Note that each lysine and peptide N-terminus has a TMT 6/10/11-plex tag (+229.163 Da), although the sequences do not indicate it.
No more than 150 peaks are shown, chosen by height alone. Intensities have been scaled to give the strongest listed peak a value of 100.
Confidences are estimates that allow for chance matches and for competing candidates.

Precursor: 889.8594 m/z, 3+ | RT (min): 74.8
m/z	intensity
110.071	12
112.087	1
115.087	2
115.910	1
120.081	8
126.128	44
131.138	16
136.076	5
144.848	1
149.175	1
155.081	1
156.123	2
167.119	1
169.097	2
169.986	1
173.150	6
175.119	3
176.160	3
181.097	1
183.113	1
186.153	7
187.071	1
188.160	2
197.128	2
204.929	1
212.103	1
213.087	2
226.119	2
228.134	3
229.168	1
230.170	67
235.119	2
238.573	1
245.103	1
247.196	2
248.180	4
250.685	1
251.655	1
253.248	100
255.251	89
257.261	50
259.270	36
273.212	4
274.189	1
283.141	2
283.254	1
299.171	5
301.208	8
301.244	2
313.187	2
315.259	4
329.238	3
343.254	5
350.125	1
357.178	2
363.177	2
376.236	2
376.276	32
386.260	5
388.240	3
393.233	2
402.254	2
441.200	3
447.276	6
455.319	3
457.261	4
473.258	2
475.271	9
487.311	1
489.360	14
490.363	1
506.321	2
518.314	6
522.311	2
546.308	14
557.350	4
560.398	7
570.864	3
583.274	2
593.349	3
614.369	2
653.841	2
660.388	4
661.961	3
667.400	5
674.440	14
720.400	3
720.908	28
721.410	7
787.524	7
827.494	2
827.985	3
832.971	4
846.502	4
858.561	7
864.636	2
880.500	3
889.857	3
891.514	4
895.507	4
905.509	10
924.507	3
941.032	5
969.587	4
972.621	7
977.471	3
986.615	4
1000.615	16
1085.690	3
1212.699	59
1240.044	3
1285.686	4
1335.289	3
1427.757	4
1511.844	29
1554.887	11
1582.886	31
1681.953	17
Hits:
- ASSAPKPDIDAAVQALNALK [0.99]
Calculated monoisotopic mass: 2666.5576 Da | Error: -0.4 ppm | Share of listed intensity explained: 53% | Bonds covered: 16 of 19 | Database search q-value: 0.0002 | Source protein: glycine--tRNA ligase (KIW84_036266, A0A9D4Y4F8) | Taxon: Pisum sativum | Order not fixed by the main ion series: P5-K6, P7-D8, I9-D10
Matched peaks:
mz,ion
230.17,intact tag
1212.70,b8
126.13,tag reporter
376.28,y1
1582.89,b12
1511.84,b11
720.91,b10++
1681.95,b13
1000.62,b6
131.14,tag reporter
674.44,y4
489.36,y2
546.31,b4
1554.89,a12
905.51,b14++
475.27,b3
301.21,b1
787.52,y5
858.56,y6
560.40,y3
721.41,b10++ isotope
972.62,a6
518.31,a4
447.28,a3
299.17,internal AVQ
667.40,internal PKPD
941.03,b15++
457.26,b3-H2O
895.51,internal PKPDID
273.21,a1
969.59,y7-NH3
832.97,b13-NH3++
986.62,y7
388.24,b2
889.86,precursor+++
1085.69,y8
441.20,internal PDID
583.27,internal PDIDAA
357.18,internal DAAV
313.19,internal QAL
490.36,y2 isotope

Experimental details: organism=Lathyrus oleraceus subsp. oleraceus. Sample details: material: seed protein isolate. Proteins were digested with trypsin. The instrument in this experiment was Q Exactive.